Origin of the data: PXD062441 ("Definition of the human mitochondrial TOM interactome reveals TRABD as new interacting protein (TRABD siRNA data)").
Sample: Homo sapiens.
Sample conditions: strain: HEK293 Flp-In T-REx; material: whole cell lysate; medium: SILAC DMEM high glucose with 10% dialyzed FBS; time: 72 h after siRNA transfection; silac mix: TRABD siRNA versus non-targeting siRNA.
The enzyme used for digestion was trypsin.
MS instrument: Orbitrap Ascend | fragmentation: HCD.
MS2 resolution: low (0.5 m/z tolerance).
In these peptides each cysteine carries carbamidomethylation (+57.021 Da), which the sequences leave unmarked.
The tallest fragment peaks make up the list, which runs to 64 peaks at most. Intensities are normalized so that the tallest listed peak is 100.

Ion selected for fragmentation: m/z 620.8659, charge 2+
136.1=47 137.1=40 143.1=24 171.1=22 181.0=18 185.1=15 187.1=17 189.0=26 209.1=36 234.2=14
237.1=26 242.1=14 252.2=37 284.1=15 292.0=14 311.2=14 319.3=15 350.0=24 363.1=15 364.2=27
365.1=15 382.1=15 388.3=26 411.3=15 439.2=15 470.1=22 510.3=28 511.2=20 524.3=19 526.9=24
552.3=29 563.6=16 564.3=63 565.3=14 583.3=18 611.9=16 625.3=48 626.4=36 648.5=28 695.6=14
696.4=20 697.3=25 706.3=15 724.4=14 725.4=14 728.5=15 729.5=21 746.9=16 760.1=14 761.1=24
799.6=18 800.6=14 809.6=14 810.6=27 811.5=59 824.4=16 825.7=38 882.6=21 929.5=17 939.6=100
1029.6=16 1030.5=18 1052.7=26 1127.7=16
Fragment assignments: 136.1 Imm-Y, 171.1 b2-H2O, 189.0 b2, 234.2 y2-H2O, 252.2 y2, 284.1 b3-H2O, 388.3 y3, 526.9 y9 2+, 611.9 precursor-H2O 2+, 648.5 y5, 811.5 y6, 882.6 y7, 939.6 y8, 1052.7 y9
Candidate: STIGAYFLK(+8)PK(+8) (confidence 99%)
Modifications: a heavy SILAC label on K9 and a heavy SILAC label on K11
Formula: C47[13C]12H93N9[15N]4O15
Intensity explained: 30%
Bond coverage: 7 of 10
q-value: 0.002
From protein: WD repeat-containing protein 36 (WDR36, Q8NI36)
Location: 422-432
Neutral mass: 1239.717 Da
Stretches of unproven order: S1-T2, F7-L8, P10-K11